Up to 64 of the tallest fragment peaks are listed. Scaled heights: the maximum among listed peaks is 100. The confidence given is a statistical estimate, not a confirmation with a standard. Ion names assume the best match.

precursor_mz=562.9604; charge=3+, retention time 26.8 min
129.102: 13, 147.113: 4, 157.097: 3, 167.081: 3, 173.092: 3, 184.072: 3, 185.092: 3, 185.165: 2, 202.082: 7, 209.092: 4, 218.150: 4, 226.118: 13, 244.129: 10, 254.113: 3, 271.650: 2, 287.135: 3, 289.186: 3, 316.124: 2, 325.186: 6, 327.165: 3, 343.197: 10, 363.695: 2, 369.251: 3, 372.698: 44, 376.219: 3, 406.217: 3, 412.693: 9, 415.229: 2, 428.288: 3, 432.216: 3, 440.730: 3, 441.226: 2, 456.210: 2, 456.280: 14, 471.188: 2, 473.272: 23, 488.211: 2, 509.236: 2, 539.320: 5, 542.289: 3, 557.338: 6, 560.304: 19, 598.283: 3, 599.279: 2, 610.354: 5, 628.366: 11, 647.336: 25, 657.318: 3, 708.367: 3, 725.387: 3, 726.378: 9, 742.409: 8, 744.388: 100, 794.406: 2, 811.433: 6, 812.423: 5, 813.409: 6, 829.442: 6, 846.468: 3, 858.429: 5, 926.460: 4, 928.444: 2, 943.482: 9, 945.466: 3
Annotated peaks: 147.11: y1; 218.15: y2; 289.19: y3; 376.22: y4; 473.27: y5; 560.30: y6; 647.34: y7; 744.39: y8; 372.70: y8^2; 858.43: y9; 945.47: y10; 244.13: b2; 343.20: b3; 456.28: b4; 628.37: b6; 742.41: b7; 829.44: b8; 943.48: b9; 129.10: y1-H2O; 542.29: y6-H2O; 271.65: y6-H2O^2; 726.38: y8-H2O; 363.70: y8-H2O^2; 928.44: y10-NH3; 226.12: b2-H2O; 325.19: b3-H2O; 539.32: b5-H2O; 610.35: b6-H2O; 725.39: b7-NH3; 811.43: b8-H2O; 406.22: b8-H2O^2; 926.46: b9-NH3; 428.29: a4; 157.10: int. PS-CO; 167.08: int. PS-H2O; 173.09: int. TA; 184.07: int. NS-H2O; 185.09: int. PS; 202.08: int. NS; 287.14: int. TAN; 316.12: int. NSN; 327.17: int. PSAA; 456.21: int. PSSPS
Best hit: DKVLTANSNPSSPSAAK
Est. probability: 0.99
Theoretical neutral mass: 1685.8584 Da; Mass error: +0.6 ppm; Share of listed intensity explained: 85%; Source protein: MRG/MORF4L-binding protein (MRGBP, Q9NV56); Position in protein: 184-200; Organism: Homo sapiens; Measured neutral mass: 1685.859 Da

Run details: This one is from Homo sapiens. The method of fragmentation was HCD.